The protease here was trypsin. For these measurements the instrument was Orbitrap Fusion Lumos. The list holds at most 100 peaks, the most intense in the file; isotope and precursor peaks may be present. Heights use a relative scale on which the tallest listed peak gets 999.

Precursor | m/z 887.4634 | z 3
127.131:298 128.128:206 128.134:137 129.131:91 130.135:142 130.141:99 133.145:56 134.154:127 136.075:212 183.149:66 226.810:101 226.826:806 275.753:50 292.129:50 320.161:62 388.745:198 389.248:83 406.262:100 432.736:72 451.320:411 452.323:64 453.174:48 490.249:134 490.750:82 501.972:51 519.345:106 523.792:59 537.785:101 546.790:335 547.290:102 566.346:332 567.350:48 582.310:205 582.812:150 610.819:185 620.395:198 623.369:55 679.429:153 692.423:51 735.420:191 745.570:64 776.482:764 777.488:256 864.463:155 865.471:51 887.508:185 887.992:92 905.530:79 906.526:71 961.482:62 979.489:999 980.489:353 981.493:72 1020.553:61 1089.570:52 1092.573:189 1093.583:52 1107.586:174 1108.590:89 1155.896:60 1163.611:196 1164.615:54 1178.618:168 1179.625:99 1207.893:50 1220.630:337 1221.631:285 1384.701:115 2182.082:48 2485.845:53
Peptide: (+304.21)-TLTDEDIAGYVASDEPLDK(+304.21) (secure, 99%)
Theoretical neutral mass: 2659.3726 Da
Mass error: -1.6 ppm
Intensity explained: 71%
Backbone bonds with an ion: 17 of 18
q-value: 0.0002
Precursor neutral mass: 2659.368 Da
Stretches of unproven order: Y10-V11
Assigned peaks: 127.131 is reporter | 128.128 is reporter | 128.134 is reporter | 129.131 is reporter | 130.135 is reporter | 130.141 is reporter | 133.145 is reporter | 134.154 is reporter | 136.075 is immonium Y | 292.129 is AGY internal | 320.161 is GYV internal | 388.745 is y4++ | 389.248 is y4++ 13C | 406.262 is b1 | 451.320 is y1 | 452.323 is y1 13C | 519.345 is b2 | 566.346 is y2 | 567.350 is y2 13C | 620.395 is b3 | 679.429 is y3 | 735.420 is b4 | 776.482 is y4 | 777.488 is y4 13C | 864.463 is b5 | 865.471 is b5 13C | 905.530 is y5 | 906.526 is y5 13C | 961.482 is b6-H2O | 979.489 is b6 | 980.489 is b6 13C | 981.493 is b6 13C2 | 1020.553 is y6 | 1089.570 is y7-H2O | 1092.573 is b7 | 1093.583 is b7 13C | 1107.586 is y7 | 1108.590 is y7 13C | 1163.611 is b8 | 1164.615 is b8 13C | 1178.618 is y8 | 1179.625 is y8 13C | 1220.630 is b9 | 1221.631 is b9 13C